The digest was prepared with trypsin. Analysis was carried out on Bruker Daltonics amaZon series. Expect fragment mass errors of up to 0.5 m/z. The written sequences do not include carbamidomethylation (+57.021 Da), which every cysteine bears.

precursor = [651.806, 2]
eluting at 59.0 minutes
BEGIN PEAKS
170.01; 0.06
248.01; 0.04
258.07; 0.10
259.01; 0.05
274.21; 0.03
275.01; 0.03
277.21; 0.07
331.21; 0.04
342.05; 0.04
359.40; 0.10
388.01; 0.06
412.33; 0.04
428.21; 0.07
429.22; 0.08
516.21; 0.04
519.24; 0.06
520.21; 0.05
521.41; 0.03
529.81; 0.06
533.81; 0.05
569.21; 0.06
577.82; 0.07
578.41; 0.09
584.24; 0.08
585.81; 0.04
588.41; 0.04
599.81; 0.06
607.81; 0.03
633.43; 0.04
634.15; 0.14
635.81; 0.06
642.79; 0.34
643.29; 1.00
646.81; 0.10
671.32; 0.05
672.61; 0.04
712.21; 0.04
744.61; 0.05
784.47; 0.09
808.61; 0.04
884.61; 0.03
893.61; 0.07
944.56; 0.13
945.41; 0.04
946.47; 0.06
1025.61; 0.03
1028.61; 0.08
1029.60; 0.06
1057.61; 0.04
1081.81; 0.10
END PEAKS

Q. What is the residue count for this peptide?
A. Residues: 11.

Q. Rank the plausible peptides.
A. NMLCLSGDHQK (confidence 0.99)

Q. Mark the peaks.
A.
258.07	y2-NH3
331.21	a3
359.40	b3
412.33	y3
519.24	b4
584.24	y5
643.29	parent-H2O^2
671.32	y6
784.47	y7
944.56	y8
945.41	y8+i
1028.61	b9
1029.60	b9+i
1057.61	y9

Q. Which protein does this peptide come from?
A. Methylenetetrahydrofolate reductase (DSCO28_39850, A0A5K7ZT86, Desulfosarcina ovata), residues 108 to 118; the same sequence is also encoded elsewhere (other genes: 1).

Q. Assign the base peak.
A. The signal at m/z 643.29 is annotated parent-H2O^2: the whole peptide after loss of water.

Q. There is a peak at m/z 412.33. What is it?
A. The peak at m/z 412.33 belongs to y3, i.e. the last 3 residues (HQK), charge 1+.